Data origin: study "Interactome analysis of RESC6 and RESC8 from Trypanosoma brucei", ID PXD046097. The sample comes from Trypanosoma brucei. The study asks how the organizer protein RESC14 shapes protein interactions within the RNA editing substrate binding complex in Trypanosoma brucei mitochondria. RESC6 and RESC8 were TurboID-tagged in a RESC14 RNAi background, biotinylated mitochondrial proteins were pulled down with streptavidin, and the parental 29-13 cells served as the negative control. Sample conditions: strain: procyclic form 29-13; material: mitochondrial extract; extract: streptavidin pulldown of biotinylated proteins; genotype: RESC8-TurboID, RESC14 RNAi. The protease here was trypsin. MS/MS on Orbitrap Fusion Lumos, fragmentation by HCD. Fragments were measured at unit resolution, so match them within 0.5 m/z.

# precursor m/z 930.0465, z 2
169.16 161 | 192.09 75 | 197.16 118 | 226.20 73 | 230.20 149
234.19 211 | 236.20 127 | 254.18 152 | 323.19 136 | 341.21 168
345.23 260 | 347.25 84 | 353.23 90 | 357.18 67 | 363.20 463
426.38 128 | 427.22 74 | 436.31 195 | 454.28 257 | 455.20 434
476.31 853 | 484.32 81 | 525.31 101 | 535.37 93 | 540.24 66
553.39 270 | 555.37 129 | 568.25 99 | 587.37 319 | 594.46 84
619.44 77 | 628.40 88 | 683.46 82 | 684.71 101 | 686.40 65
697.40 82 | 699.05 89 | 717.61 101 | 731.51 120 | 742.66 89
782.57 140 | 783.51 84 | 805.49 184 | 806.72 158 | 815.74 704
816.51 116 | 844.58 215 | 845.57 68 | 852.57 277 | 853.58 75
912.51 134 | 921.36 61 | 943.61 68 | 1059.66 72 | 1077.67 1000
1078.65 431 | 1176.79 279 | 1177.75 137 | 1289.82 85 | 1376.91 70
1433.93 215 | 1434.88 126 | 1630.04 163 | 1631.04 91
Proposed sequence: TKPVGSIVPKPAEAHLSK
Reliability: near certain
Modified residues: none
Elemental formula: C84H143N23O24
Theoretical neutral mass: 1858.0676 Da
Bonds covered: 11 of 17
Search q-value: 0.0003
Protein match: Uncharacterized protein (Tb10.389.1160, Q388Z1)
Residues: 180-197
Taxon: Trypanosoma brucei
Neutral mass: 1858.078 Da
Stretches of unproven order: T1-K2, P3-V4, P9-K10, P11-E13, S17-K18
Ion assignments: 230.20 b2; 234.19 y2; 347.25 y3; 426.38 b4; 484.32 y4; 553.39 b6-NH3; 555.37 y5; 683.46 b7; 717.61 y14²⁺; 782.57 b8; 783.51 b8+i; 815.74 y16²⁺; 852.57 y8; 853.58 y8+i; 921.36 precursor-H2O²⁺; 1059.66 y10-H2O; 1077.67 y10; 1078.65 y10+i; 1176.79 y11; 1177.75 y11+i; 1289.82 y12; 1376.91 y13; 1433.93 y14; 1434.88 y14+i; 1630.04 y16; 1631.04 y16+i